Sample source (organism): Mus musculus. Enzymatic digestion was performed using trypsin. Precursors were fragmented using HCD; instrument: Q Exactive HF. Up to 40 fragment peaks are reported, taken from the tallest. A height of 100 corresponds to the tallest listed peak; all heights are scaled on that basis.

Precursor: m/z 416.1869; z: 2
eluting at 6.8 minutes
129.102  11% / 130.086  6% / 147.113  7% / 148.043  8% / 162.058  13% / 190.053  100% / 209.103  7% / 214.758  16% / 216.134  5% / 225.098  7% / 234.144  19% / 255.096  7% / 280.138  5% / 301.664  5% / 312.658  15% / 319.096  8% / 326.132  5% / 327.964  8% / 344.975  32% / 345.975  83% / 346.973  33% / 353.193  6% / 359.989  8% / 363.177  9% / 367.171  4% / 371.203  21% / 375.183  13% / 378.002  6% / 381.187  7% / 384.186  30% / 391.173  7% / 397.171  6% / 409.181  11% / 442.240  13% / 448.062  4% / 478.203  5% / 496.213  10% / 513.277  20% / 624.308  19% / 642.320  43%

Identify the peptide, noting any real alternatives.
[Acetyl]-M[Oxidation]EAAHSK [0.99]

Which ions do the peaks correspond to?
y1 +K 147.113, y2 +S 234.144, y3 +H 371.203, y4 +A 442.240, y5 +A 513.277, y6 +E 642.320, b1 +[Acetyl]-M[Oxidation] 190.053, b2 +E 319.096, y1-H2O 129.102, y1-NH3 130.086, y2-H2O 216.134, y3-H2O 353.193, y6-H2O 624.308, y6-H2O 2+ 312.658, b2-CH4SO 255.096, b3-CH4SO 326.132, b4-CH4SO 397.171, a1 162.058, p-CH4SO 2+ 384.186, int AH 209.103, int HS 225.098, int AAH 280.138, int AAHS 367.171, int EAAH 409.181

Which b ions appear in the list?
b1 and b2.

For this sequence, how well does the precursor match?
Theoretical m/z = 416.1869, thus error = 0.0 ppm.

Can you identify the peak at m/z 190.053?
m/z 190.053 corresponds to b1, i.e. the first residue (M), charge 1+.

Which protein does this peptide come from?
Sarcoplasmic/endoplasmic reticulum calcium ATPase 1 (Atp2a1, Q8R429), residues 1 to 7.